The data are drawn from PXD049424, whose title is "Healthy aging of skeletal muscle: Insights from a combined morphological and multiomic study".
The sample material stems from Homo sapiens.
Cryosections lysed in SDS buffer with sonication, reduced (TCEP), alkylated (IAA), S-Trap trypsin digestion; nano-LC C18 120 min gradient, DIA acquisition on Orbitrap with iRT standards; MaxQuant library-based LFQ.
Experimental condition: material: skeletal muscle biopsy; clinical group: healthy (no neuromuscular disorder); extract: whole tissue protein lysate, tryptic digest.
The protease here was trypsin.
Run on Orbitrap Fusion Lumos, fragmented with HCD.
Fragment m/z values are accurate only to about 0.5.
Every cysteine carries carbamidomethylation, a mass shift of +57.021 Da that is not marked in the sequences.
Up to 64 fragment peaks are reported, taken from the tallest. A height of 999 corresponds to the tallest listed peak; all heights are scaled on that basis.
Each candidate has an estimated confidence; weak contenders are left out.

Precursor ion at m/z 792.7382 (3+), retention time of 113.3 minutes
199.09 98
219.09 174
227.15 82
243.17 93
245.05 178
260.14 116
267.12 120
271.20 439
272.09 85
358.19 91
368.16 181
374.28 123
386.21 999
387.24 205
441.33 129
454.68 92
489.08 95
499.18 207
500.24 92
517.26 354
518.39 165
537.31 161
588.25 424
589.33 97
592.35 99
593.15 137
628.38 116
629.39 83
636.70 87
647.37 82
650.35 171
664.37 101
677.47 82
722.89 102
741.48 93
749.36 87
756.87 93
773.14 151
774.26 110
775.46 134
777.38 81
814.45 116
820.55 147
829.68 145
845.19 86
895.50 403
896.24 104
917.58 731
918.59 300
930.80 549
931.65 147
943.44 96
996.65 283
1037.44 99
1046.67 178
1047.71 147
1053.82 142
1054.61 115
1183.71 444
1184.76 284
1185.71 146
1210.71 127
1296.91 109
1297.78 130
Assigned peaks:
- 243.17: a2 or y2-NH3
- 260.14: y2
- 271.20: b2
- 358.19: a3
- 368.16: b3-H2O
- 374.28: y3
- 386.21: b3
- 387.24: b3 iso1
- 517.26: b4
- 518.39: b4 iso1
- 537.31: y4
- 588.25: b5
- 589.33: b5 iso1
- 592.35: y10^2
- 650.35: y5
- 773.14: y13^2
- 814.45: b14^2 or b7-H2O
- 820.55: y7
- 829.68: y14^2
- 917.58: y8
- 918.59: y8 iso1
- 930.80: y16^2
- 1046.67: y9
- 1047.71: y9 iso1
- 1053.82: y18^2
- 1183.71: y10
- 1184.76: y10 iso1
- 1296.91: y11
Leading candidate: (fo)-IEDMAMLTFLHEPAVLYNLK
ID confidence: strong
Modified residues: formylation on the N-terminus
Molecular formula: C109H170N24O31S2
Calculated monoisotopic mass: 2375.1905 Da
Matched intensity: 62%
Bond coverage: 15 of 19
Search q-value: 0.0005
Source protein: Myosin-7 (MYH7, P12883)
Location: 87-106
Neutral mass: 2375.193 Da